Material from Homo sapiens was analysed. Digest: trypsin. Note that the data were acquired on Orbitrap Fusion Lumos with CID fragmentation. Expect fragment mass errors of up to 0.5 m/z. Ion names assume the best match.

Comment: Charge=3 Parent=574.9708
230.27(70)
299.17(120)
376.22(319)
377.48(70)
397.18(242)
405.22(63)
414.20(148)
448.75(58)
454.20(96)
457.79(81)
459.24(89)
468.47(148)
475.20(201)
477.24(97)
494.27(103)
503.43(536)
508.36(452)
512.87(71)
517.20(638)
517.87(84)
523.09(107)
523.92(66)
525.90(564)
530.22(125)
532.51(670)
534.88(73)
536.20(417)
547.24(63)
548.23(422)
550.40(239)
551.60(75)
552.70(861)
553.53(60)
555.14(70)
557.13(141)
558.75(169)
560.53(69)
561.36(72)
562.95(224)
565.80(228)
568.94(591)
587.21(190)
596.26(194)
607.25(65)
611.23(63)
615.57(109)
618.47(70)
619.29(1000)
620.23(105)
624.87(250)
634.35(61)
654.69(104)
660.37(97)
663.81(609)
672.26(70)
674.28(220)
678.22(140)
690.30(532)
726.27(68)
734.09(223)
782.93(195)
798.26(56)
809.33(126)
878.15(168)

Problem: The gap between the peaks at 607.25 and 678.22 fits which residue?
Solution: The spacing comes out at 70.97. That corresponds to alanine (A), residue mass 71.04.

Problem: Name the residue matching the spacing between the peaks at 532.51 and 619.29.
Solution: The spacing of 86.78 matches serine (S), whose residue mass is 87.03.

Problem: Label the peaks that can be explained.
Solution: y1 at 376.22, y2 at 475.20, y3 at 532.51, y4 at 619.29, y5 at 690.30, y6++ at 414.20, y7++ at 457.79, y8++ at 523.09, y9++ at 558.75, y10++ at 615.57, y11++ at 663.81, b1 at 397.18, b2 at 494.27, b3 at 607.25, b4 at 678.22, b5 at 809.33, b7++ at 517.20, b8++ at 552.70, b9++ at 596.26, b10++ at 624.87, b11++ at 674.28, b6-H3PO4 at 798.26, b7-H3PO4++ at 468.47, b7-H2O++ at 508.36, b9-H3PO4++ at 547.24, b9-H2O++ at 587.21, precursor-H2O+++ at 568.94, y4 M+1 at 620.23

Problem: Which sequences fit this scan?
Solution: (+229.16)-S(+79.97)PLAMSHASGVK(+229.16)
Probability: 99%